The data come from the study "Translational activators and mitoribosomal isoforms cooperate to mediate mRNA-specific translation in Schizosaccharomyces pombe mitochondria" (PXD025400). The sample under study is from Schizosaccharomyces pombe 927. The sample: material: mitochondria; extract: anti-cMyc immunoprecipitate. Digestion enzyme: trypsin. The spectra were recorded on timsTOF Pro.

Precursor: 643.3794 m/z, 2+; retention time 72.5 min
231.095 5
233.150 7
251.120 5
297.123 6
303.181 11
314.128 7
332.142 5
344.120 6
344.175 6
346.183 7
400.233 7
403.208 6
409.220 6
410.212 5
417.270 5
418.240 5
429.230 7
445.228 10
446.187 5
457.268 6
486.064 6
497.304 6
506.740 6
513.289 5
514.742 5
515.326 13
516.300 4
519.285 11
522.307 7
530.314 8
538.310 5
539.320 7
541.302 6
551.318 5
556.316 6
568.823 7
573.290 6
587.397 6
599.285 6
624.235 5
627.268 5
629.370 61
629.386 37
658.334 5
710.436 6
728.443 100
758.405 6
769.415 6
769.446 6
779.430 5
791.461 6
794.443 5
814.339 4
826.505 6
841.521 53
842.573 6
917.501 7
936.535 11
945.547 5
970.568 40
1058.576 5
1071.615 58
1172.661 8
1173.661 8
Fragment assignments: 303.181 (y2); 332.142 (int TTE); 445.228 (b4); 515.326 (y4); 629.370 (y5); 728.443 (y6); 841.521 (y7); 970.568 (y8); 1071.615 (y9); 1172.661 (y10); 1173.661 (y10 iso1)
Proposed sequence: ITTELVNVLQR [99%]
Modifications: none
Chemical formula: C56H100N16O18
Monoisotopic mass: 1284.7402 Da
Explained intensity: 51%
Cleavages seen: 8 of 10
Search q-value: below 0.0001
Organism: Schizosaccharomyces pombe